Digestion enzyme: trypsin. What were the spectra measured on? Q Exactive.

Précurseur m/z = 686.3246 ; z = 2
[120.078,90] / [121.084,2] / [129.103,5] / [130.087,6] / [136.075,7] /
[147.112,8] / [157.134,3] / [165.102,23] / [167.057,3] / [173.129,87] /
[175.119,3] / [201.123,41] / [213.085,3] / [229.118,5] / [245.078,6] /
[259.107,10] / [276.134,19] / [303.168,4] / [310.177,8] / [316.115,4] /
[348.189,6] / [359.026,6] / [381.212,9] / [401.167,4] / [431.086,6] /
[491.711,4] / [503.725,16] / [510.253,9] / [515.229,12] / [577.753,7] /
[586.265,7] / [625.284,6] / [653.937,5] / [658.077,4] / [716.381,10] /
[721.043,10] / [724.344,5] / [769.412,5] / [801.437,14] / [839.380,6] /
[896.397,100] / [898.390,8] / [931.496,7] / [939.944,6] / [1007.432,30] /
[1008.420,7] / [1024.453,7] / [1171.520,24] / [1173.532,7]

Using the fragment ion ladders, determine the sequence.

For the precursor at m/z 686.3246 in charge state 2+, the neutral mass is 1370.635 Da.

From a start of water plus a proton (19.018), the y ions read from the C-terminal end:
y1 147.112: +128.094 = K
y2 310.177: +163.065 = Y
y3 381.212: +71.035 = A
y4 510.253: +129.041 = E
y5 625.284: +115.031 = D
y6 724.344: +99.060 = V
y7 839.380: +115.036 = D
y8 896.397: +57.017 = G
y9 1024.453: +128.056 = Q
y10 1171.520: +147.067 = F
Subtract the last y ion from the whole peptide (MH+): 200.12 = perhaps L/I + S, or T + V (order unknown)

Start at 1.007 (a proton) and follow the b series from the N-terminus:
b2 201.123: +200.116 = perhaps L/I + S, or T + V (order unknown)
b3 348.189: +147.066 = F

Putting the steps together: [200.116 Da]FQGDVDEAYK. This is not a full sequence.

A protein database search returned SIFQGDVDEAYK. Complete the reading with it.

SI weighs 200.116, for the gap of 200.116.
The whole peptide comes to 1370.635 Da, against 1370.635 measured.

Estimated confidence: 99%
Ion assignments: {"y1": 147.112, "y2": 310.177, "y3": 381.212, "y4": 510.253, "y5": 625.284, "y6": 724.344, "y7": 839.380, "y8": 896.397, "y9": 1024.453, "y10": 1171.520, "y10++": 586.265, "b2": 201.123, "b3": 348.189, "y1-H2O": 129.103, "y1-NH3": 130.087, "y9-NH3": 1007.432, "y9-H2O++": 503.725, "y10-NH3++": 577.753, "a2": 173.129, "int DE": 245.078, "int FQ": 276.134, "int DEA": 316.115, "imm(F)": 120.078, "imm(Y)": 136.075}